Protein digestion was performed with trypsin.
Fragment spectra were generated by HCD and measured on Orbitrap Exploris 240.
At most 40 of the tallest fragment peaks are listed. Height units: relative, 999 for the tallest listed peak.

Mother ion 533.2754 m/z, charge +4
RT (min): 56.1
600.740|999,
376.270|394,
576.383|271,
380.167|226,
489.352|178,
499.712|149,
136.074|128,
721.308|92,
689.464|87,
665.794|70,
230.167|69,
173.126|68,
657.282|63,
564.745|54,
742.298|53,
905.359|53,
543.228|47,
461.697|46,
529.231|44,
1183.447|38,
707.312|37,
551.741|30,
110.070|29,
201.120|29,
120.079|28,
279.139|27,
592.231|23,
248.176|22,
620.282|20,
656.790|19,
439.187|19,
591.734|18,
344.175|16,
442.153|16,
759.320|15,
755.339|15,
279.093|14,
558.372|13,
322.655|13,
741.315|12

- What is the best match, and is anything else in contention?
  1. SDRREDYYDIQLSIK[+229.1629]	confident

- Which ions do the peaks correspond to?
  136.074 = imm(Y); 173.126 = int. LS-CO; 201.120 = int. LS; 230.167 = tag ion; 279.093 = int. DY; 322.655 = b5++; 376.270 = y1+; 380.167 = b6++; 442.153 = int. DYY; 461.697 = b7++; 489.352 = y2+; 543.228 = b8++; 558.372 = y3-H2O+; 576.383 = y3+; 591.734 = b9-H2O++; 592.231 = b9-NH3++; 600.740 = b9++; 657.282 = b10++; 689.464 = y4+; 721.308 = b11++; 741.315 = b6-H2O+; 742.298 = b6-NH3+; 759.320 = b6+; 905.359 = b7-NH3+; 1183.447 = b9-NH3+

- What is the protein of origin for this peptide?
  Ubiquitin carboxyl-terminal hydrolase 7 (Usp7, Q6A4J8), residues 342 to 356.

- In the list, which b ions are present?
  b5, b6, b7, b8, b9, b10 and b11.